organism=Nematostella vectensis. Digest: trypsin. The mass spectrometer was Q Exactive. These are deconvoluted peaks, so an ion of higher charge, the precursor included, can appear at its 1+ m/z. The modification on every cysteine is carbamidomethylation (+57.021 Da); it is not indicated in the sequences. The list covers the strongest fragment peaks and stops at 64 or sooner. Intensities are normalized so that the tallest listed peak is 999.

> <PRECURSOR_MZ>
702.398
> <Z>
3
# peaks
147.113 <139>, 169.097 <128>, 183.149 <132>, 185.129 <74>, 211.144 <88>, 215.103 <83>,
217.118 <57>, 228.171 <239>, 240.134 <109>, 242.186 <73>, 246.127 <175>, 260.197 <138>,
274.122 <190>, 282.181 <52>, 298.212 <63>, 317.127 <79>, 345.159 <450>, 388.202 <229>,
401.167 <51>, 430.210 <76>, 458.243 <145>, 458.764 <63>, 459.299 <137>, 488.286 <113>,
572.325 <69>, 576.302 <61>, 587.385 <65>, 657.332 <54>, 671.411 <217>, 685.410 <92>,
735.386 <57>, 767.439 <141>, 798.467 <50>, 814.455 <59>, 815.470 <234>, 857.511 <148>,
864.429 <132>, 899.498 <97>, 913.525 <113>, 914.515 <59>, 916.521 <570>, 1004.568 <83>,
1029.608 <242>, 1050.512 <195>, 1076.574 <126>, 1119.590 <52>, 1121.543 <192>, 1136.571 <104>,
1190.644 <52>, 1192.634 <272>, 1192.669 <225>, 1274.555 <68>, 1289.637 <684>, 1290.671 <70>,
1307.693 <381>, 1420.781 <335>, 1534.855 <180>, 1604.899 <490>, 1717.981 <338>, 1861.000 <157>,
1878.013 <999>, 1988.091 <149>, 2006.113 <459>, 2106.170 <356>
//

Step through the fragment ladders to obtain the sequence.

The neutral mass is 2104.172 Da for the 3+ precursor at m/z 702.398.

From the C-terminus, the y series, with water plus one proton (19.018) as its origin:
y1 147.113: +128.095 = K
y2 260.197: +113.084 = L/I
y4 459.299: +199.102 = a gap consistent with A + Q
y5 587.385: +128.086 = K
y7 815.470: +228.085 = a gap consistent with M + P, or N + N
y8 916.521: +101.051 = T
y9 1029.608: +113.087 = L/I
y10 1192.669: +163.061 = Y
y11 1307.693: +115.024 = D
y12 1420.781: +113.088 = L/I
y14 1604.899: +184.118 = a gap consistent with A + L/I
y15 1717.981: +113.082 = L/I
y16 1878.013: +160.032 = C(+57.02)
y17 2006.113: +128.100 = K
What is left from the last y ion to MH+: 99.07 = V

b series read N-terminus first; origin at a proton (1.007):
b2 228.171: +227.164 = a gap consistent with K + V
b3 388.202: +160.031 = C(+57.02)
b5 572.325: +184.123 = a gap consistent with A + L/I
b6 685.410: +113.085 = L/I
b8 913.525: +228.115 = a gap consistent with D + L/I, or E + V
b9 1076.574: +163.049 = Y

Between the cleavages of b 572.325 and y 1604.899, by the precursor mass: 71.04 = A

That gives VKCLALLDYLT<gap 228.085>K<gap 199.102>LK; these steps do not settle the rest. L is written for L/I.

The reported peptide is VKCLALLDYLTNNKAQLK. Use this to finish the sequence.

NN weighs 228.086, for the gap of 228.085.
AQ weighs 199.096, for the gap of 199.102.
The whole peptide comes to 2104.171 Da, against 2104.172 measured.

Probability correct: 99%
Peak annotations: 147.113 [y1], 185.129 [int LA], 211.144 [b2-NH3], 228.171 [b2], 242.186 [y2-H2O], 246.127 [int CL-CO], 260.197 [y2], 274.122 [int CL], 298.212 [int LAL], 345.159 [int CLA], 388.202 [b3], 458.243 [int CLAL], 458.764 [y8(2+)], 459.299 [y4], 572.325 [b5], 587.385 [y5], 685.410 [b6], 767.439 [y13(2+)], 815.470 [y7], 899.498 [y8-NH3], 913.525 [b8], 916.521 [y8], 1029.608 [y9], 1076.574 [b9], 1192.669 [y10], 1290.671 [y11-NH3], 1307.693 [y11], 1420.781 [y12], 1604.899 [y14], 1717.981 [y15], 1861.000 [y16-NH3], 1878.013 [y16], 1988.091 [y17-H2O], 2006.113 [y17]